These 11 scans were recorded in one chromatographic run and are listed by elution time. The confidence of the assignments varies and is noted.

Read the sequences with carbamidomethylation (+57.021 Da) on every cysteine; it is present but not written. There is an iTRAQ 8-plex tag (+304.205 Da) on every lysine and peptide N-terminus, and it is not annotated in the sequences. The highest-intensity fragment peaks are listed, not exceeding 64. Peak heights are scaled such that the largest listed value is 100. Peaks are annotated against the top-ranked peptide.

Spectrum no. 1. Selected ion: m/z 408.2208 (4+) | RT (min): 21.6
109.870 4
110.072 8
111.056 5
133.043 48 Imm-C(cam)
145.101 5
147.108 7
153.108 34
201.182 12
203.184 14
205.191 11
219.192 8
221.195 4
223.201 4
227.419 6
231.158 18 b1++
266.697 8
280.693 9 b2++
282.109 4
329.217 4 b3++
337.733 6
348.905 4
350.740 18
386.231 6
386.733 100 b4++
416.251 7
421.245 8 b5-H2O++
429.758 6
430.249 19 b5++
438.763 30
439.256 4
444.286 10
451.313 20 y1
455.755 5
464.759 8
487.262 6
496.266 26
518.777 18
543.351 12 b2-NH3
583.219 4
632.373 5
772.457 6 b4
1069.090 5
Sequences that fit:
1. RVPDSCCK, 95%
Error: -2.9 ppm | Explained intensity: 45% | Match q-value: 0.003

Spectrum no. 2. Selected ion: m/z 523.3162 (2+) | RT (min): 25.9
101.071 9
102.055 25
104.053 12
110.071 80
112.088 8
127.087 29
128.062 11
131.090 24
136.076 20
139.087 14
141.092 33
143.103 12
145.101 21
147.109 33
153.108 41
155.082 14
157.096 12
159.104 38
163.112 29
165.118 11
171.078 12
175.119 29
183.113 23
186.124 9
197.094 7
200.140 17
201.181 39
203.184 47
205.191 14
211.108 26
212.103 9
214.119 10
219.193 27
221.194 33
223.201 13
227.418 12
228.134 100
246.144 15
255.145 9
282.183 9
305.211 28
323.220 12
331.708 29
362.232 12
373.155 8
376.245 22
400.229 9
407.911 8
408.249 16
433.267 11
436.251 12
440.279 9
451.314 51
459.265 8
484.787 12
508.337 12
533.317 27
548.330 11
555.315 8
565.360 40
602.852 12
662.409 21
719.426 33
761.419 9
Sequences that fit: not identified

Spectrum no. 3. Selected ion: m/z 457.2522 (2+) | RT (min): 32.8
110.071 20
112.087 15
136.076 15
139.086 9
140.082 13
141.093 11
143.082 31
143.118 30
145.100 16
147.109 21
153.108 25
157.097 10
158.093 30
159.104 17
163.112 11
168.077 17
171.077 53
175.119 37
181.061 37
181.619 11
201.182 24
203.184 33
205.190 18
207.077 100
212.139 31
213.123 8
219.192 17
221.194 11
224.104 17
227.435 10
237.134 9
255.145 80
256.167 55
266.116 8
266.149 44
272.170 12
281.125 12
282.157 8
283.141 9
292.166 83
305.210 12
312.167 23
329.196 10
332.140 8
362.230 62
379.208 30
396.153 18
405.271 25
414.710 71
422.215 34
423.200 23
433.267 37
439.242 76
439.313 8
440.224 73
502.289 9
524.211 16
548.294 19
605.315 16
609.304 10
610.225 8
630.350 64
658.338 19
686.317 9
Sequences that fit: unassigned

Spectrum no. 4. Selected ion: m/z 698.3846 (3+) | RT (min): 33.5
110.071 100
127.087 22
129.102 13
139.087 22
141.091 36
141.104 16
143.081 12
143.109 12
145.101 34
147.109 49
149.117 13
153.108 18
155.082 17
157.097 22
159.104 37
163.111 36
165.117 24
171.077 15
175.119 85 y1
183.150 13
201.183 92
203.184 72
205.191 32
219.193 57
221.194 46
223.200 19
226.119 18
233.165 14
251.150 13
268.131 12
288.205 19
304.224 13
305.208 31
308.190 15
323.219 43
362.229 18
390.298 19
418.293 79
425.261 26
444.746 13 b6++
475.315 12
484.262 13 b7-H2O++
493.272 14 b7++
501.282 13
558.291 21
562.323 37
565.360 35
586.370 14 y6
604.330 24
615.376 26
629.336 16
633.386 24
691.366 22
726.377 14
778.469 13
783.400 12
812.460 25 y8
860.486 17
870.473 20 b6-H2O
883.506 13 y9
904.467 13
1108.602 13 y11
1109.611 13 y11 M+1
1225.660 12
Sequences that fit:
1. RGEGPSPPQAPELAGAVR, 80%
2. other, 20%

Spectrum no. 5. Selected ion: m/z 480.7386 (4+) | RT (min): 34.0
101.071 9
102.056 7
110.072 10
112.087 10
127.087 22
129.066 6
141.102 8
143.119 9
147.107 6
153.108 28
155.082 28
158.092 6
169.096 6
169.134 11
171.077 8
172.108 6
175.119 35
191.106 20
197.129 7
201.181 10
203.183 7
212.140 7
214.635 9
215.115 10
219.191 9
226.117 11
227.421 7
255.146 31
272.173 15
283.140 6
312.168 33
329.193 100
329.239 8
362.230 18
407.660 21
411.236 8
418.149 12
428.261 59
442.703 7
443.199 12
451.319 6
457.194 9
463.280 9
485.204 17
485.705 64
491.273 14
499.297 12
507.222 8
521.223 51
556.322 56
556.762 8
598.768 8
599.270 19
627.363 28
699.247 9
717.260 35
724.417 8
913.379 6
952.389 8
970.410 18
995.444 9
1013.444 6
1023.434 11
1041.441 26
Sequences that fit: no reliable match

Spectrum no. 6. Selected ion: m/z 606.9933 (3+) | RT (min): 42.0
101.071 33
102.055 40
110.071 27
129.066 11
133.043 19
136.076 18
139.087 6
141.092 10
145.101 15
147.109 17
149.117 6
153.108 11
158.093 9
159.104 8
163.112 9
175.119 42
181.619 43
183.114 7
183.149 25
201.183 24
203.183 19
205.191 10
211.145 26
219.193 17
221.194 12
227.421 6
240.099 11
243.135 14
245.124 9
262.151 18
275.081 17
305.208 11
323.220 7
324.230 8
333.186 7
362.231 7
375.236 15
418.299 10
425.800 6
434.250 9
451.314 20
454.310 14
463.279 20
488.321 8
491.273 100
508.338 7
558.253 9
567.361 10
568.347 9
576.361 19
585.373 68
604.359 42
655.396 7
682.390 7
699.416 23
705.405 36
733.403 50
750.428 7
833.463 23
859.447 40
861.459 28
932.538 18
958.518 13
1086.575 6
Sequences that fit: no confident match

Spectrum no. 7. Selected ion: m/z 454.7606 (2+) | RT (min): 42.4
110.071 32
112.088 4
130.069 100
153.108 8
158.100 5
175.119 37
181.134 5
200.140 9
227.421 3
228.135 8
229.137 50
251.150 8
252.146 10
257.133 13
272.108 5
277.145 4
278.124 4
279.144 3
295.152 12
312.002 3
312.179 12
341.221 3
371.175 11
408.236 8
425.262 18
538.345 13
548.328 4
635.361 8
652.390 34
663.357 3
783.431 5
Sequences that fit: unknown

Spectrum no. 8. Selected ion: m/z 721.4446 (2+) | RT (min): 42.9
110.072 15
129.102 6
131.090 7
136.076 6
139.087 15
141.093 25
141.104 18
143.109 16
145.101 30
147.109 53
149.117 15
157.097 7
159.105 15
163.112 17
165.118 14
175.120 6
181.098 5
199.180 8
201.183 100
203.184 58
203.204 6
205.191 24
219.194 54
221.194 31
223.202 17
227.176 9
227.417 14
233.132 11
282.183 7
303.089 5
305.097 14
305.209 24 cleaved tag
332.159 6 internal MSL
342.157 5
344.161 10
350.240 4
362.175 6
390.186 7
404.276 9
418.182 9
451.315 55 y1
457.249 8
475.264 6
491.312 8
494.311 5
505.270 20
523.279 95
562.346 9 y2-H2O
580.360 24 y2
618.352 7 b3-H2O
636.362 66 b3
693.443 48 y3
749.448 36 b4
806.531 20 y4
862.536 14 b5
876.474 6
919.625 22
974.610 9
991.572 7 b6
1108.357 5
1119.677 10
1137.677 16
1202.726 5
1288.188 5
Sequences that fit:
1. LMSLLEK, 45%
2. other, 55%

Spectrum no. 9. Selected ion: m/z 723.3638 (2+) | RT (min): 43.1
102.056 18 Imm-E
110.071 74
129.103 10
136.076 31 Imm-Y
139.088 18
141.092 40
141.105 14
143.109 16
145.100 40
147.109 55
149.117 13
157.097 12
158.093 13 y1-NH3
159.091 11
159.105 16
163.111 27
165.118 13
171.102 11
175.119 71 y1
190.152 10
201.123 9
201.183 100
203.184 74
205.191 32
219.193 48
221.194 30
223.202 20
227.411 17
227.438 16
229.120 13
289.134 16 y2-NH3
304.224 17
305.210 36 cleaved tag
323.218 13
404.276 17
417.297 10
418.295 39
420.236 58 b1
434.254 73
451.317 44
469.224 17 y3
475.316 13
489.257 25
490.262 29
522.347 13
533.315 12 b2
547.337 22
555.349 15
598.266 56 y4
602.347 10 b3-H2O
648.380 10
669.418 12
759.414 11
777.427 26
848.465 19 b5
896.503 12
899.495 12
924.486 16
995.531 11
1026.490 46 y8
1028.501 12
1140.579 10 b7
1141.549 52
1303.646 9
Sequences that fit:
1. DLSIDEYMR, 90%
Error: -3.1 ppm | Explained intensity: 25% | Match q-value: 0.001

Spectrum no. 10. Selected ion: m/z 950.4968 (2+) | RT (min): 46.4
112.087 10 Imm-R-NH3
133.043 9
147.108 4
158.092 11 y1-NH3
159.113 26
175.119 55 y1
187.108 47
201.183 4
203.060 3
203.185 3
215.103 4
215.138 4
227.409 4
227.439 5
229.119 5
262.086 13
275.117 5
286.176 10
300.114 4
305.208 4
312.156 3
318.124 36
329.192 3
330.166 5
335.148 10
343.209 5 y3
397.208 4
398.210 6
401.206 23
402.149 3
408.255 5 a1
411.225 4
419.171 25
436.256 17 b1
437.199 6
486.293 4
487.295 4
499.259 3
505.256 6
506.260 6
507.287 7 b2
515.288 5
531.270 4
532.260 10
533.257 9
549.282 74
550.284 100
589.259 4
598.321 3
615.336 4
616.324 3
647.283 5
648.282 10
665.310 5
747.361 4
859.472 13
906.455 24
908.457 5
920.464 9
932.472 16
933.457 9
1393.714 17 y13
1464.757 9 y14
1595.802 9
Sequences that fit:
1. MAPGSFAEYTVVPAR, 45%
2. other, 55%

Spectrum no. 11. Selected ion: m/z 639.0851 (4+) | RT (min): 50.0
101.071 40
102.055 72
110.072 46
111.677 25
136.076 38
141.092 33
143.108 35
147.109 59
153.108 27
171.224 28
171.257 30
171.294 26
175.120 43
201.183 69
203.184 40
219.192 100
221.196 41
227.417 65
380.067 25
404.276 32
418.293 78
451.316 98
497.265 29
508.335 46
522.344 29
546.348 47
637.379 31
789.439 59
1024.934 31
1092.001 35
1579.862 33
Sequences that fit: not identified

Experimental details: The specimen is from Capra hircus. Sample details: strain: Anhui white goat; material: ovary; itraq mix: prepubertal and pubertal ovaries. The digest was prepared with trypsin. Spectra were acquired on Q Exactive HF.